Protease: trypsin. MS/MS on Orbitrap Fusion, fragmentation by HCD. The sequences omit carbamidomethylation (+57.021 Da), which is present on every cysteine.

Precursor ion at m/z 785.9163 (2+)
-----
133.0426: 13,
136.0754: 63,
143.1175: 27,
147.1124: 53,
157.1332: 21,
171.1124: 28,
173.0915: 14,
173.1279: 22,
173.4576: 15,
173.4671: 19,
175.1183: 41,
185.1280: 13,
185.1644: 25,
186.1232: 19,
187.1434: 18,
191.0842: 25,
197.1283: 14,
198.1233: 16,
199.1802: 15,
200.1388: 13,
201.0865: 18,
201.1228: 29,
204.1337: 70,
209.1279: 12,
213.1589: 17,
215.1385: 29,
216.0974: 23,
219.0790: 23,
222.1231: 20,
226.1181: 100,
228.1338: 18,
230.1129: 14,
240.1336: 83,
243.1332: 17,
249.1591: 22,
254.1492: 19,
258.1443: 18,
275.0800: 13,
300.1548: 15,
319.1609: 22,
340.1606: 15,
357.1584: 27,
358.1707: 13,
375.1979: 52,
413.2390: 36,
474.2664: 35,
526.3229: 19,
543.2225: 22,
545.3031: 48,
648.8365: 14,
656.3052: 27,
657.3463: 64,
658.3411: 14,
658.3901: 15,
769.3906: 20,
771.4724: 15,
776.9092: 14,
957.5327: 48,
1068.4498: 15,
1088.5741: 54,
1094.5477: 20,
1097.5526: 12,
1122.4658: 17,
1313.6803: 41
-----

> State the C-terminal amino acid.
Lysine (K)

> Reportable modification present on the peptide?
The answer is no.

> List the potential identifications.
EKPQMGEIIAVGNGK [confident, 99%]

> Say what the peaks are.
147.1124: y1, 186.1232: y2-H2O, 204.1337: y2, 228.1338: internal AVG, 240.1336: b2-H2O, 258.1443: b2, 300.1548: internal GEI, 357.1584: internal PQM, 358.1707: y4-NH3, 375.1979: y4, 413.2390: internal GEII, 474.2664: y5, 543.2225: internal PQMGE, 545.3031: y6, 648.8365: y13-NH3 2+, 656.3052: internal PQMGEI, 657.3463: y13 2+, 658.3901: y7, 771.4724: y8, 776.9092: parent-H2O 2+, 957.5327: y10, 1088.5741: y11, 1313.6803: y13

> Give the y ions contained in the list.
y1, y2, y4, y5, y6, y7, y8, y10, y11 and y13.

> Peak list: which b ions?
b2.